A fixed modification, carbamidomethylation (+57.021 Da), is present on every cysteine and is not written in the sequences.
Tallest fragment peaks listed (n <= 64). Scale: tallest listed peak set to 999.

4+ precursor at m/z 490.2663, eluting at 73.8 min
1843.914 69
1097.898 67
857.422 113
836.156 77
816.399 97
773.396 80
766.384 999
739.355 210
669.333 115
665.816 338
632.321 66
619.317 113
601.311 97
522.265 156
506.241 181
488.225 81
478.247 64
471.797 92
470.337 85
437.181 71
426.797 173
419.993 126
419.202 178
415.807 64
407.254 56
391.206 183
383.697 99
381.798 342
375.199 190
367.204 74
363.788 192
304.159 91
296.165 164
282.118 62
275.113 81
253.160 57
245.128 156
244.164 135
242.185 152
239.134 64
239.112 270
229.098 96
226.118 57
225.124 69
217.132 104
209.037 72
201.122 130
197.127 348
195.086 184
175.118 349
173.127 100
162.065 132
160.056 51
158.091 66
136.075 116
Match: ELGHSINTVLKPFFAER
Probability: 90%
Next best: n/a
Error: -3.1 ppm
Matched intensity: 31%
Backbone bonds with an ion: 6 of 16
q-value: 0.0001
Precursor neutral mass: 1957.036 Da
Order not shown by the fragments: E1-K11
Identified fragments:
- 158.091: y1-NH3
- 175.118: y1
- 225.124: b2-H2O
- 282.118: int(GHS)
- 304.159: y2
- 375.199: y3
- 383.697: y6^2+
- 419.202: b4-H2O
- 522.265: y4
- 619.317: b6-H2O
- 669.333: y5
- 766.384: y6

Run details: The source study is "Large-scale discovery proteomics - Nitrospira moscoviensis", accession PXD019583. The sample was sourced from Nitrospira moscoviensis. Recorded for this sample: run type: fraction series; strain: M-1; genome: NZ_CP011801.1; material: cells; medium: NOB mineral salts medium with nitrite; setting: membrane bioreactor, steady state; extract: soluble protein fraction, high pH reversed-phase fractionated; fraction: high pH fraction 7. Protein cleavage by trypsin. Source instrument: Q Exactive.